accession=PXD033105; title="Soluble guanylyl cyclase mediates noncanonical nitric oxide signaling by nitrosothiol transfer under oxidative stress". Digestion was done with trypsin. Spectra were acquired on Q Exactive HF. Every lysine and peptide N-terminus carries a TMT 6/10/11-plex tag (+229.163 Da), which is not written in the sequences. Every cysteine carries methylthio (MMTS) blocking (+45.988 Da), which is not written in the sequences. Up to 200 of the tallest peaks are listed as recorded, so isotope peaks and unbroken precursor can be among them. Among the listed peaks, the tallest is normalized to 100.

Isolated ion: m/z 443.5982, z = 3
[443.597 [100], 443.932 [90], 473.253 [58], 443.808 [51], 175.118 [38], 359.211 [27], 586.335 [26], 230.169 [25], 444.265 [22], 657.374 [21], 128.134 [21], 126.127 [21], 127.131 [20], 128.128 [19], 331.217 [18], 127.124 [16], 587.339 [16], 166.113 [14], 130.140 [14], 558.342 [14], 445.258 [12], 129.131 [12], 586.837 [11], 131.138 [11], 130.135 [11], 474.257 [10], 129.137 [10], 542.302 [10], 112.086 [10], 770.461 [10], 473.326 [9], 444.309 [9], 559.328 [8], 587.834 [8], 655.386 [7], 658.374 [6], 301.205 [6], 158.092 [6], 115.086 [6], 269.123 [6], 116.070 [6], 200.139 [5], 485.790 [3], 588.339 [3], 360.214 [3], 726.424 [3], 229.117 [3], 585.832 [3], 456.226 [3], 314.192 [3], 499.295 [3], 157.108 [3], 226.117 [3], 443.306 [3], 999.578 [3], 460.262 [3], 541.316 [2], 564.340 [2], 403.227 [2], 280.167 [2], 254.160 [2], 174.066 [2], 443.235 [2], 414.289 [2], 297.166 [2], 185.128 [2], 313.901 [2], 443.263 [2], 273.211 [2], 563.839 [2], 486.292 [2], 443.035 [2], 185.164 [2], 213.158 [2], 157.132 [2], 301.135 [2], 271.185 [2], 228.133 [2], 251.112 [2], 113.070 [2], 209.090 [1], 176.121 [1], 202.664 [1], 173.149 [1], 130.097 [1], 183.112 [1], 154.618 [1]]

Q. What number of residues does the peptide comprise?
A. The peptide has 9 residues.

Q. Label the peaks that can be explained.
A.
| m/z | ion |
|---|---|
| 112.086 | immonium R-NH3 |
| 126.127 | reporter |
| 127.124 | reporter |
| 127.131 | reporter |
| 128.128 | reporter |
| 128.134 | reporter |
| 129.131 | reporter |
| 129.137 | reporter |
| 130.135 | reporter |
| 130.140 | reporter |
| 131.138 | reporter |
| 157.108 | y1-H2O |
| 157.132 | int. IA-CO |
| 158.092 | y1-NH3 |
| 166.113 | y2++ |
| 175.118 | y1 |
| 176.121 | y1 iso1 |
| 185.128 | int. IA |
| 185.164 | int. IV-CO |
| 200.139 | int. NI-CO |
| 213.158 | int. IV |
| 228.133 | int. NI |
| 229.117 | int. VE |
| 230.169 | whole tag |
| 280.167 | y4++ |
| 314.192 | y2-NH3 |
| 331.217 | y2 |
| 359.211 | b1 |
| 360.214 | b1 iso1 |
| 443.597 | prec+++ |
| 443.932 | prec+++ iso1 |
| 444.265 | prec+++ iso2 |
| 445.258 | a2 |
| 456.226 | b2-NH3 |
| 460.262 | y3 |
| 473.253 | b2 |
| 474.257 | b2 iso1 |
| 485.790 | y8++ |
| 486.292 | y8++ iso1 |
| 541.316 | y4-H2O |
| 542.302 | y4-NH3 |
| 558.342 | a3 |
| 559.328 | y4 |
| 586.335 | b3 |
| 587.339 | b3 iso1 |
| 588.339 | b3 iso2 |
| 655.386 | y5-NH3 |
| 657.374 | b4 |
| 658.374 | b4 iso1 |
| 726.424 | y6-NH3 |
| 770.461 | b5 |

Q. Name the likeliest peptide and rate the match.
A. ENIAIVERR
Match confidence: 99%
Runners-up: none close